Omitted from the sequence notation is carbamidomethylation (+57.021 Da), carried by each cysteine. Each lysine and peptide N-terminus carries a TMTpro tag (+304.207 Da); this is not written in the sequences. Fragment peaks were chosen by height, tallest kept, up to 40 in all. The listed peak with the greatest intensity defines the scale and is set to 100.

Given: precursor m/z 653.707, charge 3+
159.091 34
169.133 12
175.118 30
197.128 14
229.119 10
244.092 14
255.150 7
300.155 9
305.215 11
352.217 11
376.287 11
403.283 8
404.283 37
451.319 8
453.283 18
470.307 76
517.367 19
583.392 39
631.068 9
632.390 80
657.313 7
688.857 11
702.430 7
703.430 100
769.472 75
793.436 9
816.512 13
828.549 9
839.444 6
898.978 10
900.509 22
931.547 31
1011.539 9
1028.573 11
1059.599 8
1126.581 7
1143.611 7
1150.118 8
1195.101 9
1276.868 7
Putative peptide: VLDAIDQMWLPVVR (almost certain)
Modifications: only the fixed ones; Molecular formula: C84[13C]7H148N20[15N]2O23S; Backbone bonds with an ion: 11 of 13; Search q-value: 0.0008; Measured neutral mass: 1958.099 Da
Annotation:
- 703.430: b4+
- 632.390: b3+
- 470.307: y4+
- 769.472: y6+
- 583.392: y5+
- 404.283: b1+
- 159.091: Imm-W
- 931.547: b6+
- 175.118: y1+
- 900.509: y7+
- 517.367: b2+
- 453.283: y4-NH3+
- 244.092: int DQ
- 197.128: int PV
- 816.512: b5+
- 169.133: int PV-CO
- 305.215: tag ion
- 376.287: a1+
- 1028.573: y8+
- 229.119: int LD
- 300.155: int LDA
- 1011.539: y8-NH3+
- 1059.599: b7+
- 1126.581: y9-NH3+

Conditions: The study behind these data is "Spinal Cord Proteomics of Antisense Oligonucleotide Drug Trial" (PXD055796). Biological source: Homo sapiens. Conditions of this sample: run type: fraction series; material: spinal cord tissue; extract: high-pH reversed-phase peptide fraction; fraction: 23. Proteins were subjected to digestion with trypsin. Peptides were fragmented with HCD and the spectra were recorded on Orbitrap Astral.